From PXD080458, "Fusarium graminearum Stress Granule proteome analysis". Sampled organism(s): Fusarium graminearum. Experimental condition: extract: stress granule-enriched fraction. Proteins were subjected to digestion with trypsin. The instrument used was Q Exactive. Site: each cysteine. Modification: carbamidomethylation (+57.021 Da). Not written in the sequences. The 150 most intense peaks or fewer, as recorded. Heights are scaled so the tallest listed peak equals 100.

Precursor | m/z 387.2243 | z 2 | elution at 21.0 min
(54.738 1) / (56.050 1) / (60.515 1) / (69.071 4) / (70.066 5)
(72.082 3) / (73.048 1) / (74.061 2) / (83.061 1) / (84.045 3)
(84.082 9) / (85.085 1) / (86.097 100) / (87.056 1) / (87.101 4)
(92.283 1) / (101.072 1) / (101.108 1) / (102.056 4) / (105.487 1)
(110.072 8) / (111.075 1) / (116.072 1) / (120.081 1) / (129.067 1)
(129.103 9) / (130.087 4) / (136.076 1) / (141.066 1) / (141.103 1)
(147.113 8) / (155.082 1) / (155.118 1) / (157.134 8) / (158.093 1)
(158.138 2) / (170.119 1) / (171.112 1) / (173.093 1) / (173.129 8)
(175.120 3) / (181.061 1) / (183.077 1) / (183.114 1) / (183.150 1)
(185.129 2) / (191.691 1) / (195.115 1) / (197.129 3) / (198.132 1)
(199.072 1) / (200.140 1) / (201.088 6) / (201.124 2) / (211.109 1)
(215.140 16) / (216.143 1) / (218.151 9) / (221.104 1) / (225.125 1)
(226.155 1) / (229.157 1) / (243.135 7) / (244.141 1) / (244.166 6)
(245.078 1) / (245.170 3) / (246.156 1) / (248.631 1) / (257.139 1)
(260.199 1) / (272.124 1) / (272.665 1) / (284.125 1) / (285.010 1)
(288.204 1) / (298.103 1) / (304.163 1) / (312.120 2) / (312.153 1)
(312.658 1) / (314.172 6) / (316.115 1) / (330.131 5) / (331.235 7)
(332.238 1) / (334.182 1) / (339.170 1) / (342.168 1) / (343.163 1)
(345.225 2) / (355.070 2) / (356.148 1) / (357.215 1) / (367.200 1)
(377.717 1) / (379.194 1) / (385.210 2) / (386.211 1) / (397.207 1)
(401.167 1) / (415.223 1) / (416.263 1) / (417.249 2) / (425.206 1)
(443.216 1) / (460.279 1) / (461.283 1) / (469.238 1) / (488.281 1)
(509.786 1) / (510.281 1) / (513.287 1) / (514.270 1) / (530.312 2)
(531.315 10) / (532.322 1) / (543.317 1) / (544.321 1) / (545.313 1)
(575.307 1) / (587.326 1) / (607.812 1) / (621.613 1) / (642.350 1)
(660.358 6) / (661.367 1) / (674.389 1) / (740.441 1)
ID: IEAELAK - near certain, 99%
Molecular formula: C34H60N8O12 | Calculated mass: 772.4331 Da | Error: +1.3 ppm | Intensity explained: 71% | Backbone bonds with an ion: 6 of 6 | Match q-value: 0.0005
Identified fragments:
84.045	immonium E-18
84.082	immonium K-17
85.085	immonium K-17 isotope
86.097	immonium L/I
87.101	immonium L/I isotope
101.108	immonium K
102.056	immonium E
129.103	y(1)-18
130.087	y(1)-17
147.113	y(1)
157.134	int(LA-28)
158.138	int(LA-28) isotope
173.093	int(EA-28)
183.077	int(EA-18)
185.129	int(LA)
200.140	y(2)-18
201.088	int(EA)
201.124	y(2)-17
215.140	a(2)
216.143	a(2) isotope
218.151	y(2)
225.125	b(2)-18
243.135	b(2)
244.141	b(2) isotope
312.120	int(EAE-18)
314.172	b(3)
330.131	int(EAE)
331.235	y(3)
332.238	y(3) isotope
385.210	int(AELA)
386.211	int(AELA) isotope
415.223	a(4)
425.206	b(4)-18
443.216	b(4)
460.279	y(4)
461.283	y(4) isotope
531.315	y(5)
532.322	y(5) isotope
642.350	y(6)-18
660.358	y(6)
661.367	y(6) isotope